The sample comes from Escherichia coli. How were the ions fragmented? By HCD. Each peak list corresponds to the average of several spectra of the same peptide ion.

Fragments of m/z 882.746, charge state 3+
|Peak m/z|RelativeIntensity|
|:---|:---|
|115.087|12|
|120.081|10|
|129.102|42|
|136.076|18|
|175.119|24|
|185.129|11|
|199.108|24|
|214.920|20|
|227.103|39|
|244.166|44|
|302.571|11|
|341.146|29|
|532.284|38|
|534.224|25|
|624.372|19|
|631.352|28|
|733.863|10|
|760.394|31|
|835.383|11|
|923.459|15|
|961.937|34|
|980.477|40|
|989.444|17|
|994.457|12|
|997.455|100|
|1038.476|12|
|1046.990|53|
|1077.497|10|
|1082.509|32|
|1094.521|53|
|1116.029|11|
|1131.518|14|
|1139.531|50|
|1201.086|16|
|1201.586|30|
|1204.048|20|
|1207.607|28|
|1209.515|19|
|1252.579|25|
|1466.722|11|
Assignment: AAPENAVANAYDMVINGYEVGGGSVR with a sodium ion in place of a proton (+21.982 Da); the site is not settled - very strong, 99%
From protein: Aspartate--tRNA ligase (aspS, P21889) | Protein positions: 464-489
Fragment assignments:
* 175.119 = y1+ +R
* 532.284 = y6+
* 631.352 = y7+ +V
* 760.394 = y8+ +E
* 923.459 = y9+ +Y
* 980.477 = y10+ +G
* 1094.521 = y11+ +N
* 1207.607 = y12+ +I
* 961.937 = y18++
* 997.455 = y19++ +A
* 1046.990 = y20++ +V
* 1082.509 = y21++ +A
* 1139.531 = y22++ +N
* 1204.048 = y23++ +E
* 1252.579 = y24++ +P
* 835.383 = y24+++
* 1209.515 = b12+
* 1077.497 = y11-NH3+
* 1038.476 = y20-NH3++
* 115.087 = a2+
* 199.108 = int(PE-CO)
* 227.103 = int(PE)
* 341.146 = int(PEN)
* 136.076 = imm. Y